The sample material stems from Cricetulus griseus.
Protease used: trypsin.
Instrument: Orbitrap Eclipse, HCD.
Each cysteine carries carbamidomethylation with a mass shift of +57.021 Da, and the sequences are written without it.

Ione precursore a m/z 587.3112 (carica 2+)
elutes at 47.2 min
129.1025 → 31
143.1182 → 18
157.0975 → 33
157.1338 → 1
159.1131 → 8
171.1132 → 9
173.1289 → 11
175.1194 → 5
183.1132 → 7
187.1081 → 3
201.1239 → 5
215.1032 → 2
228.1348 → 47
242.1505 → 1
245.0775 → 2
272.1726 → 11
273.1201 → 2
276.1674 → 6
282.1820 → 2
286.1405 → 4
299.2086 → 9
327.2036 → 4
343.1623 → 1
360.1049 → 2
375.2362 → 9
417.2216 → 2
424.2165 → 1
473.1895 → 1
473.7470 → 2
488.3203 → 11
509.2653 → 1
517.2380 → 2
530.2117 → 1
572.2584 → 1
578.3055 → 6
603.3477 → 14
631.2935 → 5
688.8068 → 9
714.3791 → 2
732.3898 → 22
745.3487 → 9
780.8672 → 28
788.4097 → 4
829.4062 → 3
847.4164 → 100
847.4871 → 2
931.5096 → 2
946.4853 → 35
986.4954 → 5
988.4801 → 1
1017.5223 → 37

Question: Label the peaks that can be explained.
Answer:
y1	175.1194
y2	276.1674
y3	375.2362
y4	488.3203
y5	603.3477
y6	732.3898
y7	847.4164
y7++	424.2165
y8	946.4853
y8++	473.7470
y9	1017.5223
y9++	509.2653
b2	157.0975
b3	228.1348
b4	327.2036
y6-H2O	714.3791
y7-H2O	829.4062
a2	129.1025
a4	299.2086
p-H2O++	578.3055
int. VA-CO	143.1182
int. VA	171.1132
int. VT-CO	173.1289
int. VT-H2O	183.1132
int. VD-CO	187.1081
int. VT	201.1239
int. VD	215.1032
int. DE	245.0775
int. AVD	286.1405
int. DED	360.1049
int. DEDI	473.1895

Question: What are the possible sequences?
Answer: GVAVDEDIVTR
Assignment confidence: 99%

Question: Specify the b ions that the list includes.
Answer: b2, b3 and b4.

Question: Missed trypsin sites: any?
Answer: Missed cleavages: none.